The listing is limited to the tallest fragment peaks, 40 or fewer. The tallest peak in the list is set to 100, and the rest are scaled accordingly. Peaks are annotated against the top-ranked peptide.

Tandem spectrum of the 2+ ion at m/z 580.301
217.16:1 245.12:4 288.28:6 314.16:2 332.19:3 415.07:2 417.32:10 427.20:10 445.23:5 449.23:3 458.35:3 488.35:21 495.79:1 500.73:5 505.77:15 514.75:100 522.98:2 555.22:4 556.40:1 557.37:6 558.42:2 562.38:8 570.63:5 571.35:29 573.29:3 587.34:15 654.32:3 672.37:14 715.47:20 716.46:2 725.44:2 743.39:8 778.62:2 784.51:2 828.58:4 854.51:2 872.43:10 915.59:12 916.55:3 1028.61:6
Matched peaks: 217.16 -> a2, 245.12 -> b2, 288.28 -> y2, 314.16 -> b3-18, 332.19 -> b3, 417.32 -> y3, 427.20 -> b4-18, 445.23 -> b4, 458.35 -> y8(2+), 488.35 -> y4, 505.77 -> b9-18(2+), 514.75 -> b9(2+), 555.22 -> b5-18, 571.35 -> prec-18(2+), 573.29 -> b5, 587.34 -> y5, 654.32 -> b6-18, 672.37 -> b6, 715.47 -> y6, 716.46 -> y6 iso1, 725.44 -> b7-18, 743.39 -> b7, 828.58 -> y7, 854.51 -> b8-18, 872.43 -> b8, 915.59 -> y8, 916.55 -> y8 iso1, 1028.61 -> b9
ID: DESLQVAERL
Certainty: 99%
Modifications: none | Formula: C48H82N14O19 | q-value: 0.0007

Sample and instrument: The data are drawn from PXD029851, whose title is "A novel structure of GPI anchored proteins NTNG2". Material from Homo sapiens was analysed. Conditions of this sample: strain: Expi293F; material: purified protein from PI-PLC-released cell supernatant; genotype: transient expression of HA-NTNG2; extract: HA affinity purification, in-gel chymotrypsin digest. The protease here was chymotrypsin. Mass spectrometer: LTQ Orbitrap Velos. Low-resolution MS/MS; allow 0.5 m/z on fragment masses.